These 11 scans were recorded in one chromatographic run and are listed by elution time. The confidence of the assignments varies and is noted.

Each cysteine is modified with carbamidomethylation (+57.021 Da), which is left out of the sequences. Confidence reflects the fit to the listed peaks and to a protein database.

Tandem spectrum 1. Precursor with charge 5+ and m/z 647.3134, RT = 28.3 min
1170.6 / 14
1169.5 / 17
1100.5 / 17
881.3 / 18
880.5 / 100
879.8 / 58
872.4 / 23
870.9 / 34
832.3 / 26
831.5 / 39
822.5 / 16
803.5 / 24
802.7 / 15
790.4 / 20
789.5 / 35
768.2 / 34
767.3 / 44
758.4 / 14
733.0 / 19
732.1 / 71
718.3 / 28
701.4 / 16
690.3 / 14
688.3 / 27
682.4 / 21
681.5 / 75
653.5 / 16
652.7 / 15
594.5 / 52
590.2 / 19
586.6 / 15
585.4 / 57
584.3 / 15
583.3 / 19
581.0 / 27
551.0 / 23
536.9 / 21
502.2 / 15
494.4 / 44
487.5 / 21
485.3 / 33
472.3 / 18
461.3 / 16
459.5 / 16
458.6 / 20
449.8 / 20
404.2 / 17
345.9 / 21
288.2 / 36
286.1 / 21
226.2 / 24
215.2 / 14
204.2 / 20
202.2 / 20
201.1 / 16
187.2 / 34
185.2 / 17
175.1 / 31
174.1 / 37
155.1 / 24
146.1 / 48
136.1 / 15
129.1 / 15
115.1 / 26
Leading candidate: VETHNHPTAISPW[+3.9949]PGAATGSGGEIRDEGATGR
Estimated confidence: 85%
PTMs: oxidation to kynurenine on W13
Elemental formula: C135H210N44O49
Protein: Phosphoribosylformylglycinamidine synthase (purL, Q8XA46)
Residues: 293-324
Organism: Escherichia coli
Measured neutral mass: 3231.531 Da
Order not fixed by the main ion series: V1-H6, P7-A9, P12-W13, G15-A16, G19-D26, A29-R32
Peak annotations:
a(2)	201.1
y(2)-NH3	215.2
y(4)	404.2
y(5)	461.3
b(9)^2+	494.4
b(10)^2+	551.0
y(6)	590.2
b(11)^2+	594.5
y(14)^2+	681.5
y(7)-NH3	688.3
a(6)	690.3
b(6)	718.3
y(15)^2+	732.1
y(16)^2+	767.3
y(18)-H2O^2+	822.5
y(18)^2+	831.5
y(19)^2+	879.8
b(10)	1100.5
b(11)-H2O	1169.5

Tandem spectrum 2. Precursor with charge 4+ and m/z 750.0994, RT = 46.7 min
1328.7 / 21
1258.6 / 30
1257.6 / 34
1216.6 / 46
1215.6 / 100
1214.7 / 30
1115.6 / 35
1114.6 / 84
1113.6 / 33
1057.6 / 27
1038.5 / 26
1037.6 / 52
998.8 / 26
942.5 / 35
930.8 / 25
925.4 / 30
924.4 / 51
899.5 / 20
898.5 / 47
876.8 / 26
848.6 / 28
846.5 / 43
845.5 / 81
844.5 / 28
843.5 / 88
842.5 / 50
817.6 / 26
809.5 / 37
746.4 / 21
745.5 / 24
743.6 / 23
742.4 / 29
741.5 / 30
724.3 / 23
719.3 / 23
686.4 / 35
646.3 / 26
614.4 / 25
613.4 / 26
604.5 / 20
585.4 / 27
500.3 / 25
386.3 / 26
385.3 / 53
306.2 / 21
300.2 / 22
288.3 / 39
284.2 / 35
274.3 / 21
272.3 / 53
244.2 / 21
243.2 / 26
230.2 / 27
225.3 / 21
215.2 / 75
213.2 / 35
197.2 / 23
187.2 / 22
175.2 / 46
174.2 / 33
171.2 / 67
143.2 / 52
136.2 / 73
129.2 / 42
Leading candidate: DW[+3.9949]SGSYETAHYM[+15.9949]LGTAAGPHPYPTIVR
Estimated confidence: 40%
Measured neutral mass: 2996.368 Da
Peak annotations:
Y immonium	136.2
y(1)	175.2
b(3)^2+	197.2
y(2)	274.3
b(2)	306.2
y(5)	585.4
y(11)^2+	604.5
y(14)^2+	719.3
y(7)	845.5
y(7) M+1	846.5
y(25)^3+	898.5
y(17)^2+	930.8
y(18)^2+	998.8

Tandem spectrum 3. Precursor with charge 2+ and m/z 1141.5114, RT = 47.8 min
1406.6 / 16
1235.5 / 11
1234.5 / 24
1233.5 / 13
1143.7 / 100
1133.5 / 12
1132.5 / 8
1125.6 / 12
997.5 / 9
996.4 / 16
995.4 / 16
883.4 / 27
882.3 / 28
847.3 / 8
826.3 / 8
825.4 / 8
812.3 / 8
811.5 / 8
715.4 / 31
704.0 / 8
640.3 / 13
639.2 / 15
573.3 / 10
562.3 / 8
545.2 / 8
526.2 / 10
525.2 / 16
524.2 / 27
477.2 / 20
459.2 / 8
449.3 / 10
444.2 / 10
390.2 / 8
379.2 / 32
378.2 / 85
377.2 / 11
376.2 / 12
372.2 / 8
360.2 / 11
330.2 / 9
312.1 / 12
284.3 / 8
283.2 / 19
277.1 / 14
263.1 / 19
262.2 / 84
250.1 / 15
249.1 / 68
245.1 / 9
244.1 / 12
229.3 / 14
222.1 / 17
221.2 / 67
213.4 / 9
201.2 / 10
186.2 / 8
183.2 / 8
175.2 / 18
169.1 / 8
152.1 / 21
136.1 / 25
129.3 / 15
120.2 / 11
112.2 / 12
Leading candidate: TFEVLATN[+0.9840]GDTHLGGEDFDSR
Estimated confidence: 80%
Measured neutral mass: 2281.008 Da
Peak annotations:
F immonium	120.2
y(1)	175.2
a(2)	221.2
y(2)-H2O	244.1
b(2)	249.1
y(2)	262.2
b(3)-H2O or y(3)-NH3	360.2
y(3)	377.2
b(3)	378.2
b(3) M+1	379.2
a(4)	449.3
b(4)-H2O	459.2
b(4)	477.2
y(4)	524.2
a(5)	562.3
y(5)	639.2
y(15)^2+	811.5
y(7)	825.4
y(8)	882.3
y(9)	995.4
b(11)-NH3	1133.5
y(11)	1233.5

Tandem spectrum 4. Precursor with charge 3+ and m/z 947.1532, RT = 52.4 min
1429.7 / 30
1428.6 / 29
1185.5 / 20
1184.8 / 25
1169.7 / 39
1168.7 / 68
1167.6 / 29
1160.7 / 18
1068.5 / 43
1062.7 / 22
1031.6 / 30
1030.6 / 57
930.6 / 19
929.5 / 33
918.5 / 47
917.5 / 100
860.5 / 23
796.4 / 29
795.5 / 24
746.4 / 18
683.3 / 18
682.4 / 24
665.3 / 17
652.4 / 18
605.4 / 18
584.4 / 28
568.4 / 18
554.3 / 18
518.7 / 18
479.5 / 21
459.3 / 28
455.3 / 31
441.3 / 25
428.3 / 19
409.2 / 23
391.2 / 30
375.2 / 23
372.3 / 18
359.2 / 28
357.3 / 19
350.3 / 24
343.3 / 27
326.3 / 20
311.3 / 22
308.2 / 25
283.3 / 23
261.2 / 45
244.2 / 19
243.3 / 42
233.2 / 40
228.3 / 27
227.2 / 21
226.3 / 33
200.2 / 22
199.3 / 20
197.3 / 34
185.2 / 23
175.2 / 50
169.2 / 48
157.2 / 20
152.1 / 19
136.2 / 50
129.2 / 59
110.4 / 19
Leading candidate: M[+15.9949]LNKPVEELN[+0.9840]IITCHLGNGGSVSAIR
Estimated confidence: 65%
Close rivals: M[+15.9949]LNKPVEELNIITCHLGNGGSVSAIR isolated at M+1 (15%); M[+15.9949]LN[+0.9840]KPVEELNIITCHLGNGGSVSAIR (10%)
Protein: Acetate kinase (ackA, P0A6A5)
Residues: 196-221
Organism: Escherichia coli
Measured neutral mass: 2838.438 Da
Peak annotations (first sequence):
y(1)	175.2
a(2)	233.2
b(2)	261.2
b(6)^2+	350.3
y(3)	359.2
b(3)	375.2
y(4)-H2O	428.3
y(10)^2+	459.3
b(8)^2+	479.5
y(12)^2+ or b(10)-H2O^2+	584.4
b(6)-NH3	682.4
y(8)	746.4
y(9)	860.5
y(10)	917.5
y(10) M+1	918.5
a(8)	929.5
y(11)	1030.6
y(11) M+1	1031.6
y(12)	1167.6
b(10)	1185.5
y(14)	1428.6
y(14) M+1	1429.7

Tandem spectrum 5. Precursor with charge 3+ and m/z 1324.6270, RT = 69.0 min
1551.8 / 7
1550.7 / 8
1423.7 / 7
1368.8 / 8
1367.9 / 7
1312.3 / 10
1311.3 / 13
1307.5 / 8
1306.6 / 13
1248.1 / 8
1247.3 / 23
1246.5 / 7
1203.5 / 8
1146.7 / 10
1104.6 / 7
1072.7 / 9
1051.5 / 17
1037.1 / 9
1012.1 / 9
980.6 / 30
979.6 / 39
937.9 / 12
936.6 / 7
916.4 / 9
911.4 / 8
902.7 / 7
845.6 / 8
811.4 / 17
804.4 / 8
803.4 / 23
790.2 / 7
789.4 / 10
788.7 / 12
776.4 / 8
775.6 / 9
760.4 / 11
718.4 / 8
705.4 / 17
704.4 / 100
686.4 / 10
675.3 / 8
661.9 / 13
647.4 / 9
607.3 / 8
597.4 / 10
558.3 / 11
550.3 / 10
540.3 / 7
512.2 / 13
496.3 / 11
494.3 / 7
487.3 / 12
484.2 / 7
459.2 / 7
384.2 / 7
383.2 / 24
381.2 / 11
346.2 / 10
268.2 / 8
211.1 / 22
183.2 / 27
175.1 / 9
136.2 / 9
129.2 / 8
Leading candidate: LPLGDEYQEQLESNFADM[+15.9949]ANIGGRPGGAITAGCFLSR isolated at M+1
Estimated confidence: 25%
Measured neutral mass: 3970.859 Da (M+1 peak)
Peak annotations:
Y immonium	136.2
y(1)	175.1
a(2)	183.2
b(2)	211.1
b(4)	381.2
b(5)	496.3
b(6)-H2O	607.3
a(7) or y(15)^2+	760.4
y(17)^2+	845.6
y(18)^2+	902.7
y(8)	911.4
b(8)	916.4
y(19)^2+	937.9
y(22)^2+	1104.6
y(13)	1306.6
y(13) M+1	1307.5

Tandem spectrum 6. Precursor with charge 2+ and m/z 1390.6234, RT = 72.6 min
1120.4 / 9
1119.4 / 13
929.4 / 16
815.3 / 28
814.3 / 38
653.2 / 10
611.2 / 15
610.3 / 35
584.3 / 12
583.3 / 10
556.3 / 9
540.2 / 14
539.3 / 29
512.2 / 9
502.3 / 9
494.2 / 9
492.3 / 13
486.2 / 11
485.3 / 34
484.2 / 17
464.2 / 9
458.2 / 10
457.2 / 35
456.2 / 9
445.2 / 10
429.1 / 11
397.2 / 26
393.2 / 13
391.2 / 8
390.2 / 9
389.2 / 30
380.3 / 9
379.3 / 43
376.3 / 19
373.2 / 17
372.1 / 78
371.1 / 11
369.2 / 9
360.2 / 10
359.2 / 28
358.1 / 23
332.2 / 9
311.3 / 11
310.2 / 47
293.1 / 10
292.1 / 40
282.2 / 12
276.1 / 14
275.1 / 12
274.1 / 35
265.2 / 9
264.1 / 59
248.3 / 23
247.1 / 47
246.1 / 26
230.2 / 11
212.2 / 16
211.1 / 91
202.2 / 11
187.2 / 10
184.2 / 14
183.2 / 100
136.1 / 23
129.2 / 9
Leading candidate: QYPIVSIEDGLDESDW[+3.9949]DGFAYQTK
Estimated confidence: 40%
Measured neutral mass: 2779.232 Da
Peak annotations:
y(1)-H2O	129.2
Y immonium	136.1
a(2)	264.1
b(2)-H2O	274.1
b(2)	292.1
y(3)-NH3	359.2
y(3)-NH3 M+1	360.2
b(3)-H2O	371.1
b(3)-NH3	372.1
b(3)-NH3 M+1	373.2
y(3)	376.3
b(3)	389.2
b(3) M+1	390.2
b(4)-H2O	484.2
b(4)-NH3	485.3
b(4)-NH3 M+1	486.2
b(4)	502.3
y(4)	539.3
y(4) M+1	540.2
b(5)-H2O	583.3
b(5)-NH3	584.3
y(5)	610.3
y(5) M+1	611.2
y(7)	814.3
y(8)	929.4
y(9)	1119.4
y(9) M+1	1120.4

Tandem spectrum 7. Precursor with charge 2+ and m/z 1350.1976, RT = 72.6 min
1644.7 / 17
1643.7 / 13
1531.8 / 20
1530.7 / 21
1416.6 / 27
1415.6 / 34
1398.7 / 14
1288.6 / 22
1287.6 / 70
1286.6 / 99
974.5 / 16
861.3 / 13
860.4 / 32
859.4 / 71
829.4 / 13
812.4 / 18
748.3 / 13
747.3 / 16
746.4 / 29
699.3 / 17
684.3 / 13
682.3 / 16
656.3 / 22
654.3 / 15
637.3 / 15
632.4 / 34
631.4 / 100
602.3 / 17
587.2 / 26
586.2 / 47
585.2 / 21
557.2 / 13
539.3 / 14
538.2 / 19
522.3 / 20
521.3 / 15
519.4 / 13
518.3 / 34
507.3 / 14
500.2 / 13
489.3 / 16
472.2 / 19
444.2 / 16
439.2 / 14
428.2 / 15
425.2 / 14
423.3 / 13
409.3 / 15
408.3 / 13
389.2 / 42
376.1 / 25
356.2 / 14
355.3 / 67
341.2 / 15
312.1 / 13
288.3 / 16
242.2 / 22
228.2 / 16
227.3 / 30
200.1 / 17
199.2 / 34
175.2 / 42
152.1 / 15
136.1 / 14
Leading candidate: LLQVGGNM[+15.9949]LLLDEPTN[+0.9840]DLDIETLR
Estimated confidence: 45%
Close rivals: LLQVGGNM[+15.9949]LLLDEPTNDLDIETLR isolated at M+1 (45%)
A deamidated peptide is hard to tell from a heavier isotope of the unmodified one.
Protein: Energy-dependent translational throttle protein EttA (ettA, P0A9W4)
Residues: 458-481
Organism: Escherichia coli
Measured neutral mass: 2698.381 Da
Peak annotations (first sequence):
y(1)	175.2
a(2)	199.2
b(2)	227.3
y(2)	288.3
b(3)	355.3
b(3) M+1	356.2
y(3)	389.2
y(4)-H2O	500.2
y(4)	518.3
y(4) M+1	519.4
y(5)	631.4
y(5) M+1	632.4
b(7)	682.3
y(6)	746.4
y(6) M+1	747.3
b(8)-NH3	812.4
b(8)	829.4
y(7)	859.4
y(7) M+1	860.4
y(8)	974.5
y(12)-H2O	1398.7
y(14)	1644.7

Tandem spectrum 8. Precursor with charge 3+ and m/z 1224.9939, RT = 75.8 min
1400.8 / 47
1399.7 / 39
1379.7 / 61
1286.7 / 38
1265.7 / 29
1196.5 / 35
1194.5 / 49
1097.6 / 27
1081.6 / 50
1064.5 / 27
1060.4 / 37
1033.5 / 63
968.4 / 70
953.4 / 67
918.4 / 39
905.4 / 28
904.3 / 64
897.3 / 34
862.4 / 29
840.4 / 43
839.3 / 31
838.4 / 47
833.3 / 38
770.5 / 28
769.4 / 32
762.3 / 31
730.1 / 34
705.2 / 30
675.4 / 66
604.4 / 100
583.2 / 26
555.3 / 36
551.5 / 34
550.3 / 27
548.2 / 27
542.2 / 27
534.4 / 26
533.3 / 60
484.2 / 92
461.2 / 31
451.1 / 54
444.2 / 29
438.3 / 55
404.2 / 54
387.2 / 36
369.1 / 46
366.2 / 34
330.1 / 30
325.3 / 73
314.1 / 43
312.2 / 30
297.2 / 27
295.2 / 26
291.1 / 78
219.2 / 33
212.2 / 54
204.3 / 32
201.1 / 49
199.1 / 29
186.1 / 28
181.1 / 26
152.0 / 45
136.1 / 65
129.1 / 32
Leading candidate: no confident match
Measured neutral mass: 3671.960 Da

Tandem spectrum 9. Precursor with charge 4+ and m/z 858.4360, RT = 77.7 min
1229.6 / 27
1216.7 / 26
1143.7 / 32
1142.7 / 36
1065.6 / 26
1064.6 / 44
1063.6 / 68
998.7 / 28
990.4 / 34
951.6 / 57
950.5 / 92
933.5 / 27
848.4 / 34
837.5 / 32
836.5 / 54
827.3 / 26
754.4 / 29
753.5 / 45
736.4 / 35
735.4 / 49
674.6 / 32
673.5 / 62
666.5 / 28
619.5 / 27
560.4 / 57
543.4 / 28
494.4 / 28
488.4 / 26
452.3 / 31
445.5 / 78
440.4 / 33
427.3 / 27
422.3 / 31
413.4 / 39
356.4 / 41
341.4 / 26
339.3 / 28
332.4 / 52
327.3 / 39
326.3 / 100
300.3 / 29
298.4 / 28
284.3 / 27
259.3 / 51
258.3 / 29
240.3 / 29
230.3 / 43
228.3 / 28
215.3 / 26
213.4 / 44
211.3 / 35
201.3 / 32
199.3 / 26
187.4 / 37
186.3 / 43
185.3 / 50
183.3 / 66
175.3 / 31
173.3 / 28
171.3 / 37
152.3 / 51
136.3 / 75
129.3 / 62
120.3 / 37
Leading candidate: SGNPLDSVTQM[+15.9949]GAQVSHGQLETILNYIDIGKK isolated at M+1
Estimated confidence: 35%
Close rivals: SGNPLDSVTQM[+15.9949]GAQVSHGQLETILN[+0.9840]YIDIGKK (15%); SGNPLDSVTQM[+15.9949]GAQ[+0.9840]VSHGQLETILNYIDIGKK (10%); SGNPLDSVTQM[+15.9949]GAQVSHGQ[+0.9840]LETILNYIDIGKK (10%)
Measured neutral mass: 3429.715 Da (M+1 peak)
Peak annotations (first sequence):
Y immonium	136.3
y(2)-NH3	258.3
b(3)	259.3
y(3)	332.4
b(4)-NH3	339.3
b(4)	356.4
y(4)-H2O	427.3
y(4)	445.5
y(5)-NH3	543.4
y(5)	560.4
y(6)	673.5
y(6) M+1	674.6
y(7)	836.5
y(7) M+1	837.5
y(8)-NH3	933.5
y(8)	950.5
y(8) M+1	951.6
y(9)	1063.6
y(9) M+1	1064.6
y(21)^2+	1142.7

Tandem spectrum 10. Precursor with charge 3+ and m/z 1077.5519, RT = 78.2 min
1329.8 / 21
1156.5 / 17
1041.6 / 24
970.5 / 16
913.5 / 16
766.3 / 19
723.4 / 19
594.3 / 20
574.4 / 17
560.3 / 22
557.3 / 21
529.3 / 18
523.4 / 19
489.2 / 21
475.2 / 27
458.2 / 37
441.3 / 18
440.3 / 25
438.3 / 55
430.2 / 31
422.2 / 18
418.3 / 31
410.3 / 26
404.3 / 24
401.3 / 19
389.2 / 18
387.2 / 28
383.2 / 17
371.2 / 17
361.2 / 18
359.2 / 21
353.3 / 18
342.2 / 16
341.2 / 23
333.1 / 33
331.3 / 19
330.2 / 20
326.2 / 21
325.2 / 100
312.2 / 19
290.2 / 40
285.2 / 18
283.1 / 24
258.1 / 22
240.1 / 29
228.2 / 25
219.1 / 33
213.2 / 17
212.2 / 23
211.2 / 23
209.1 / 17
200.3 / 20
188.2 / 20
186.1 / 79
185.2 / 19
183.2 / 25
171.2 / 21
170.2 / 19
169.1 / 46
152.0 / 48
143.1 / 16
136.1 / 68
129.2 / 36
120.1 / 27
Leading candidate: GQFAAVPLNILGDKTTADYVDAGYW[+3.9949]AASAIK
Estimated confidence: 40%
Measured neutral mass: 3229.634 Da
Peak annotations:
F immonium	120.1
Y immonium	136.1
b(2)-NH3	169.1
b(2)	186.1
y(3)	331.3
b(3)	333.1
b(4)-NH3	387.2
y(4)-NH3	401.3
b(4)	404.3
y(4)	418.3
b(5)-NH3	458.2
b(5)	475.2
y(5)	489.2
b(6)-NH3	557.3
y(6)	560.3
b(6)	574.4
y(8)	913.5
y(9)	970.5
y(10)	1041.6
y(11)	1156.5

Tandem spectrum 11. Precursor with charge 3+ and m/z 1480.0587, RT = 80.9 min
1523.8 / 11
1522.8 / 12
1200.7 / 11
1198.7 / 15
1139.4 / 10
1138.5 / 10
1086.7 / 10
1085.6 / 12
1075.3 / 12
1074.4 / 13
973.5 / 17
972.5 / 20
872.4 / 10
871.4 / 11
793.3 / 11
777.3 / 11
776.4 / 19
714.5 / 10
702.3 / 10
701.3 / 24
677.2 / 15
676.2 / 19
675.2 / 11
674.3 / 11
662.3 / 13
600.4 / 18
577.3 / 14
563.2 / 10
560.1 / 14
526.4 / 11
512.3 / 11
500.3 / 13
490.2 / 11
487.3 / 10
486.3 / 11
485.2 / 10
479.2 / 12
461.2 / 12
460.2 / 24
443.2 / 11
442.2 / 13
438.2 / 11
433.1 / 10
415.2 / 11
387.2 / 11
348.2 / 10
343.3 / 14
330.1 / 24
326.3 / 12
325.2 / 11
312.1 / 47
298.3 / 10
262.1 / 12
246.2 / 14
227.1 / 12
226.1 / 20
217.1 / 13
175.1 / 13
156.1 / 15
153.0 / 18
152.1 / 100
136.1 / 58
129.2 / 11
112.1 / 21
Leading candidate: TDSEFNVIGEPEVFYCKPADDYLPQPGAVLITGITPQEAR isolated at M+1
Estimated confidence: 85%
PTMs: only the fixed ones
Elemental formula: C199H302N48O65S
Protein: Exodeoxyribonuclease I (sbcB, P04995)
Residues: 36-75
Organism: Escherichia coli
Measured neutral mass: 4437.154 Da (M+1 peak)
Order not fixed by the main ion series: T1-D2, S3-E4, F5-V7, I8-Q25, P26-V29, G33-I34, P36-E38
Peak annotations:
Y immonium	136.1
y(1)	175.1
b(2)	217.1
y(2)	246.2
b(4)	433.1
y(4)-H2O	485.2
y(5)	600.4
y(6)	701.3
y(6) M+1	702.3
b(7)-NH3	776.4
b(7)-NH3 M+1	777.3
b(7)	793.3
y(8)	871.4
y(9)	972.5
b(10)-H2O	1074.4
y(10)	1085.6
y(11)	1198.7
y(15)	1522.8
y(15) M+1	1523.8

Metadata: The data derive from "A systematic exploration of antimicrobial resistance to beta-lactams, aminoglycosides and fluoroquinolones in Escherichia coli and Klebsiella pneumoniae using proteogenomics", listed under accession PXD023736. Organism: Escherichia coli. Clinical Escherichia coli and Klebsiella pneumoniae isolates were profiled by whole genome sequencing, broth microdilution susceptibility testing and shotgun proteomics to see which antimicrobial resistance proteins can be detected by LC-MS/MS and explain resistance to beta-lactams, aminoglycosides and fluoroquinolones. Protein abundances, including porins, were compared between resistant and susceptible isolates. The sample: material: cell pellet; medium: Mueller-Hinton II broth; time: overnight culture. The digest was prepared with trypsin. Measured on Orbitrap Fusion Lumos (HCD). Low-resolution MS/MS; allow 0.5 m/z on fragment masses.